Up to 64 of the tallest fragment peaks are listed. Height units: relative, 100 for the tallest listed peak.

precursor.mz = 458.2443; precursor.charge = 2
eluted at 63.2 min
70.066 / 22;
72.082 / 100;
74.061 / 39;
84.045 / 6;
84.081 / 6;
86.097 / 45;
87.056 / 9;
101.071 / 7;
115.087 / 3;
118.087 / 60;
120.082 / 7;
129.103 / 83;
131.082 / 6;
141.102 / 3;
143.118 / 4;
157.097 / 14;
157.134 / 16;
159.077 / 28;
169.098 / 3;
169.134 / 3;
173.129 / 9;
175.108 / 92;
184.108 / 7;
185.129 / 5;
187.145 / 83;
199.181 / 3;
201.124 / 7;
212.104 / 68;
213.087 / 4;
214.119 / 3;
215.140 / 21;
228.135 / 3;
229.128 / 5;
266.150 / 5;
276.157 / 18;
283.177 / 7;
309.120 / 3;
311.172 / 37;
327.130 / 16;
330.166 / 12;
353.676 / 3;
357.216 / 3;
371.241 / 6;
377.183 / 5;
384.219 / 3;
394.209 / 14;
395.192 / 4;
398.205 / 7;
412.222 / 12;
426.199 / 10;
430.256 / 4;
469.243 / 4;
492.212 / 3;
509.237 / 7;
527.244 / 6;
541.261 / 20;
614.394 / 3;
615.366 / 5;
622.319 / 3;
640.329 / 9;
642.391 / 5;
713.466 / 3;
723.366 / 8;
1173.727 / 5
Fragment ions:
y1 +V 118.087
y2 +G 175.108
y3 +T 276.157
b2 +TL 215.140
b3 +D 330.166
b5 +PN 541.261
b6 +V 640.329
y2-H2O 157.097
y4-H2O 357.216
b6-H2O 622.319
b7-H2O 723.366
a1 74.061
a2 187.145
int TG-CO 131.082
int TG 159.077
int VT-CO 173.129
int PN-CO 184.108
int VT 201.124
int PN 212.104
int DP 213.087
int NV 214.119
int PNV 311.172
int DPN 327.130
int PNVT 412.222
int DPNV 426.199
int PNVTG 469.243
immonium P 70.066
immonium V 72.082
immonium L/I 86.097
immonium N 87.056
Best match: TLDPNVTGV
Assignment confidence: 99%
Modified residues: none
Elemental formula: C39H66N10O15
Calculated mass: 914.4709 Da
Taxon: Homo sapiens
Observed mass: 914.474 Da
Order taken from the database: T1-L2, P4-N5

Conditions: Derived from Homo sapiens. The study maps the MHC class I immunopeptidome of human melanoma to identify tumor antigens for immunotherapy. HLA class I-bound peptides were immunopurified and sequenced by LC-MS/MS, and the peptides were identified against sample-specific databases built from RNA-sequencing. The deposited runs come from several melanoma samples (cell lines or tumor tissues), each injected once or twice, with no treatment groups. Conditions of this sample: extract: MHC class I immunoprecipitated peptides. These peptides were analyzed without prior protease digestion. Note that the instrument was orbitrap.